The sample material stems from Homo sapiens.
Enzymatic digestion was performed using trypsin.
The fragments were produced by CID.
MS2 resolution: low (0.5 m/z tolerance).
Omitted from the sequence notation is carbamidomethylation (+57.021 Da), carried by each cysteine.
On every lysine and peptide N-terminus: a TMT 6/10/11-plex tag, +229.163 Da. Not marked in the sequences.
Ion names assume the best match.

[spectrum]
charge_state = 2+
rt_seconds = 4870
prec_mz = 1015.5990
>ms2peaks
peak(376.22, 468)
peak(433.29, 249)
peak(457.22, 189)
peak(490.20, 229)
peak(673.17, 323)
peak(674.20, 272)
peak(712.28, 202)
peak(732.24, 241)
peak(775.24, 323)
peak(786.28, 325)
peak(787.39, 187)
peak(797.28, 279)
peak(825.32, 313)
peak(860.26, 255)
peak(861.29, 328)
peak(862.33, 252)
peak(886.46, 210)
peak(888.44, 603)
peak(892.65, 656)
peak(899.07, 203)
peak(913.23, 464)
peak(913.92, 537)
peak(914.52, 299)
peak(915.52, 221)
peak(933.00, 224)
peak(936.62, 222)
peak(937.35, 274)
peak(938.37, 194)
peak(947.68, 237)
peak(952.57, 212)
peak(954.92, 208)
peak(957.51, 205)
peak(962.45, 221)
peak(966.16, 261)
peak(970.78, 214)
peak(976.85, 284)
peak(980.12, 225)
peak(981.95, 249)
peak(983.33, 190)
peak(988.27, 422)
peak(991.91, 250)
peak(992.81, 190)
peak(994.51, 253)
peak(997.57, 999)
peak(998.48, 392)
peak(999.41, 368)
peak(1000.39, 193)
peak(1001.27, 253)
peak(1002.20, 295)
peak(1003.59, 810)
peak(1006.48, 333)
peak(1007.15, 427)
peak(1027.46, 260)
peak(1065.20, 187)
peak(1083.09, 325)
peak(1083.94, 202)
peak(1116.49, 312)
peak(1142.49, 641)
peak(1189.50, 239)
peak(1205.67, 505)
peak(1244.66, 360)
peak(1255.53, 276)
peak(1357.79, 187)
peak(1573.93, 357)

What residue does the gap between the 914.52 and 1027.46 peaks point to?
That is a gap of 112.94, so it matches leucine or isoleucine (L/I) (residue mass 113.08).

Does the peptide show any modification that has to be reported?
No, none.

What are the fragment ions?
376.22 y1 +K, 433.29 y2 +G, 775.24 y6, 888.44 y7 +L, 1003.59 y8 +D, 1116.49 y9 +I, 1244.66 y10 +Q, 1357.79 y11 +L, 673.17 b4, 786.28 b5 +L, 914.52 b6 +Q, 1027.46 b7 +I, 1142.49 b8 +D, 1255.53 b9 +L, 886.46 a6, 1006.48 prec-18^2, 787.39 b5 13C, 915.52 b6 13C

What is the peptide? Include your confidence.
DISQLQIDLTGALGK, probability 99%

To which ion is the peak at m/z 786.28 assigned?
m/z 786.28 is due to b5, that is, the first 5 residues (DISQL), charge 1+.

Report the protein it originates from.
Tetratricopeptide repeat protein 27 (TTC27, Q6P3X3), residues 259 to 273.